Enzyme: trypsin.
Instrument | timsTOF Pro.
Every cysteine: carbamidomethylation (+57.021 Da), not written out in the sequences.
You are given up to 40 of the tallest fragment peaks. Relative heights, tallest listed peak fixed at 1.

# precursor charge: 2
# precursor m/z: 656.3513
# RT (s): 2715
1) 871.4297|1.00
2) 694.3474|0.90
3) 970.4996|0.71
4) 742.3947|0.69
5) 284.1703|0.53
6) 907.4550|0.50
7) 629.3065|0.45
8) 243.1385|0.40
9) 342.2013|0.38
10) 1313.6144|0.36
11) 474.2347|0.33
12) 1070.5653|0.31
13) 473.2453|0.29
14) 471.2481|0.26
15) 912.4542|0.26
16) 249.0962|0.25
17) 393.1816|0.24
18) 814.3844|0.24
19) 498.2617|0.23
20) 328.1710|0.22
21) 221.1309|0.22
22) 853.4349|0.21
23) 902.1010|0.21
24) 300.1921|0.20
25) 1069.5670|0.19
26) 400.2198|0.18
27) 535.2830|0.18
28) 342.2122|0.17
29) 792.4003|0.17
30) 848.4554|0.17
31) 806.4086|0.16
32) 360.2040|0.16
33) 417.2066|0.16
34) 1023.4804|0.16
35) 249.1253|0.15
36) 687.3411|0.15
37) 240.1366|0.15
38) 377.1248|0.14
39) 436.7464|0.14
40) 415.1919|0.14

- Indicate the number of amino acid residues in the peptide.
  Length: 11 residues.

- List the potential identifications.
  IEVVEIMVDHK
Conf.: 99%

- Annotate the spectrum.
  284.1703 y2 | 342.2013 b3 | 498.2617 y4 | 535.2830 y9 2+ | 629.3065 y5 | 742.3947 y6 | 871.4297 y7 | 970.4996 y8 | 1069.5670 y9

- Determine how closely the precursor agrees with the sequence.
  The m/z calculates to 656.3525, so the error is -1.8 ppm.